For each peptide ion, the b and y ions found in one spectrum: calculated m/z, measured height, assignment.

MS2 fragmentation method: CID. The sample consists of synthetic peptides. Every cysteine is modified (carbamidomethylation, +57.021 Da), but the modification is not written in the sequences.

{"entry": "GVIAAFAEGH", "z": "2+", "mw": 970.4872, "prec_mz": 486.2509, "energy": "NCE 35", "masses": [156.077, 157.097, 213.098, 270.181, 280.627, 316.145, 341.218, 342.141, 351.664, 408.206, 412.255, 413.178, 457.740, 559.324, 560.246, 630.361, 631.283, 702.321, 759.404, 815.405, 816.425], "heights": [66, 57, 80, 349, 2, 5, 367, 342, 5, 958, 640, 601, 14, 324, 999, 249, 857, 659, 96, 254, 183], "assignment": ["y1", "b2", "y2", "b3", "y5^2", "y6^2", "b4", "y3", "y7^2", "y8^2", "b5", "y4", "y9^2", "b6", "y5", "b7", "y6", "y7", "b8", "y8", "b9"]}

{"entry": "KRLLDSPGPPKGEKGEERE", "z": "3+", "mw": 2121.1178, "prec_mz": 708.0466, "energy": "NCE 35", "masses": [217.106, 285.203, 304.162, 310.138, 313.703, 357.219, 374.185, 398.287, 405.745, 433.204, 434.256, 438.707, 467.217, 482.782, 511.371, 531.265, 531.309, 562.247, 579.791, 595.356, 619.268, 623.867, 626.398, 628.318, 656.828, 688.388, 713.430, 747.363, 748.871, 752.436, 780.946, 806.384, 810.483, 845.468, 862.926, 867.505, 876.406, 909.989, 919.468, 933.427, 964.557, 988.040, 997.519, 1061.522, 1061.610, 1158.575, 1189.705, 1246.727, 1255.628, 1312.649, 1375.769], "heights": [28, 41, 83, 10, 6, 13, 34, 14, 9, 248, 46, 7, 36, 77, 33, 79, 79, 31, 83, 116, 212, 54, 999, 752, 320, 223, 50, 176, 993, 121, 26, 34, 39, 486, 27, 323, 57, 66, 95, 406, 63, 38, 81, 70, 70, 181, 41, 6, 13, 17, 3], "assignment": ["y3^2", "b2", "y2", "y5^2", "b5^2", "b6^2", "y6^2", "b3", "b7^2", "y3", "b8^2", "y7^2", "y8^2", "b9^2", "b4", "y9^2", "b10^2", "y4", "y10^2", "b11^2", "y5", "b12^2", "b5", "y11^2", "y12^2", "b13^2", "b6", "y6", "y14^2", "b14^2", "b15^2", "y15^2", "b7", "b16^2", "y16^2", "b8", "y7", "b17^2", "y17^2", "y8", "b9", "b18^2", "y18^2", "y9", "b10", "y10", "b11", "b12", "y11", "y12", "b13"]}

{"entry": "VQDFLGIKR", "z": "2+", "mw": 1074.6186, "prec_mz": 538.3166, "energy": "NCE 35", "masses": [175.119, 228.134, 237.163, 293.705, 303.214, 343.161, 367.240, 416.298, 424.753, 451.261, 473.319, 488.782, 490.230, 586.404, 603.314, 660.335, 733.472, 773.419, 848.499, 901.514, 976.557], "heights": [69, 180, 1, 7, 95, 208, 40, 45, 170, 3, 440, 317, 56, 257, 37, 31, 394, 54, 999, 17, 25], "assignment": ["y1", "b2", "y4^2", "y5^2", "y2", "b3", "y6^2", "y3", "y7^2", "b8^2", "y4", "y8^2", "b4", "y5", "b5", "b6", "y6", "b7", "y7", "b8", "y8"]}

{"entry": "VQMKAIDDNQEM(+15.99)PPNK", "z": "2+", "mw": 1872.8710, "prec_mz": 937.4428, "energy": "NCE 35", "masses": [358.208, 359.175, 451.226, 455.261, 487.224, 487.270, 508.247, 558.307, 572.277, 602.251, 602.297, 636.798, 671.391, 694.312, 710.316, 731.339, 758.359, 758.842, 786.418, 807.369, 823.879, 859.398, 864.390, 887.909, 901.445, 973.441, 1015.488, 1088.468, 1143.546, 1203.495, 1272.589, 1316.579, 1387.616, 1419.624, 1515.711, 1516.677, 1646.751], "heights": [62, 60, 9, 833, 95, 95, 10, 205, 17, 245, 245, 16, 557, 8, 9, 93, 245, 245, 745, 12, 503, 84, 87, 114, 671, 666, 46, 858, 49, 650, 257, 430, 629, 999, 68, 33, 59], "assignment": ["y3", "b3", "b8^2", "y4", "y8^2", "b4", "b9^2", "b5", "b10^2", "y10^2", "y5", "b11^2", "b6", "y12^2", "b12^2", "y6", "y13^2", "b13^2", "b7", "b14^2", "y14^2", "y7", "b15^2", "y15^2", "b8", "y8", "b9", "y9", "b10", "y10", "b11", "y11", "y12", "b12", "y13", "b13", "y14"]}

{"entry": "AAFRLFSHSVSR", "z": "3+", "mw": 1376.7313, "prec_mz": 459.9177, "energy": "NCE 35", "masses": [131.579, 143.081, 175.119, 181.113, 262.151, 280.171, 290.150, 293.159, 336.675, 353.705, 361.219, 397.221, 410.209, 446.251, 448.251, 465.751, 466.751, 509.267, 544.802, 558.801, 559.335, 585.310, 602.317, 618.336, 653.854, 672.342, 706.404, 793.436, 819.411, 930.494, 932.495, 1017.526], "heights": [3, 25, 67, 4, 42, 10, 13, 143, 157, 132, 189, 34, 145, 74, 999, 51, 27, 218, 34, 70, 81, 89, 32, 367, 97, 111, 132, 158, 7, 3, 2, 1], "assignment": ["y2^2", "b2", "y1", "y3^2", "y2", "b5^2", "b3", "y5^2", "y6^2", "b6^2", "y3", "b7^2", "y7^2", "b4", "y4", "b8^2", "y8^2", "b9^2", "y9^2", "b10^2", "b5", "y5", "b11^2", "y10^2", "y11^2", "y6", "b6", "b7", "y7", "b8", "y8", "b9"]}

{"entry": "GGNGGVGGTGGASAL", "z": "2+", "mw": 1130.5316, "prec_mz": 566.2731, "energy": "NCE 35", "masses": [203.139, 229.093, 286.115, 290.171, 343.136, 361.208, 418.230, 442.204, 475.251, 499.226, 576.299, 633.320, 657.295, 690.342, 714.317, 771.338, 789.410, 842.375, 846.432, 903.453, 929.407, 1000.444, 1017.496], "heights": [72, 46, 74, 126, 108, 91, 80, 363, 212, 292, 385, 207, 86, 999, 50, 84, 129, 207, 100, 119, 227, 304, 10], "assignment": ["y2", "b3", "b4", "y3", "b5", "y4", "y5", "b6", "y6", "b7", "y7", "y8", "b9", "y9", "b10", "b11", "y10", "b12", "y11", "y12", "b13", "b14", "y13"]}

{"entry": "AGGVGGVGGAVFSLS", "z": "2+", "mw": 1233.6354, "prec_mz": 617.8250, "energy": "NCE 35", "masses": [186.087, 219.134, 285.156, 306.166, 342.177, 399.199, 453.234, 498.267, 552.303, 555.289, 623.340, 680.361, 683.347, 737.383, 782.416, 836.451, 893.473, 929.484, 950.494, 1016.516, 1049.563, 1106.584, 1129.600, 1163.605], "heights": [6, 87, 96, 172, 66, 189, 750, 562, 437, 327, 23, 140, 235, 753, 999, 74, 132, 751, 352, 545, 18, 3, 107, 53], "assignment": ["b3", "y2", "b4", "y3", "b5", "b6", "y4", "b7", "y5", "b8", "y6", "y7", "b10", "y8", "b11", "y9", "y10", "b12", "y11", "b13", "y12", "y13", "b14", "y14"]}

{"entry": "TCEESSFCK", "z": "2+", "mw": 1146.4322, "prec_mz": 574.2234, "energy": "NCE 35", "masses": [262.086, 271.126, 307.143, 314.642, 391.128, 443.684, 454.212, 520.171, 523.700, 541.244, 607.203, 628.276, 694.235, 757.319, 841.303, 886.361, 1001.334, 1046.392], "heights": [262, 2, 63, 2, 93, 5, 76, 102, 204, 126, 25, 260, 14, 319, 17, 999, 35, 16], "assignment": ["b2", "y4^2", "y2", "y5^2", "b3", "y7^2", "y3", "b4", "y8^2", "y4", "b5", "y5", "b6", "y6", "b7", "y7", "b8", "y8"]}

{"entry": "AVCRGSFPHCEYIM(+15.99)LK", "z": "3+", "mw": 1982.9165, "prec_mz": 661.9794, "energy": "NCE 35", "masses": [204.120, 244.126, 260.197, 272.637, 316.153, 331.143, 342.193, 407.232, 438.213, 486.730, 487.245, 506.743, 520.316, 544.266, 555.260, 586.758, 603.786, 631.298, 651.279, 677.320, 683.380, 732.811, 749.347, 778.366, 789.353, 812.422, 827.397, 862.871, 875.419, 907.413, 919.413, 972.453, 1012.478, 1109.512, 1172.509, 1206.565, 1301.551, 1464.615, 1724.734], "heights": [4, 68, 71, 22, 16, 28, 10, 85, 131, 117, 170, 599, 83, 48, 178, 542, 766, 312, 561, 52, 262, 615, 181, 999, 697, 337, 43, 500, 242, 265, 511, 867, 206, 146, 22, 47, 17, 6, 6], "assignment": ["y3^2", "b4^2", "y2", "b5^2", "b6^2", "b3", "y5^2", "y3", "b8^2", "y7^2", "b4", "b9^2", "y4", "b5", "y8^2", "b10^2", "y9^2", "b6", "b11^2", "y10^2", "y5", "b12^2", "y12^2", "b7", "b13^2", "y6", "y13^2", "b14^2", "b8", "y14^2", "b15^2", "y7", "b9", "y8", "b10", "y9", "b11", "b12", "b14"]}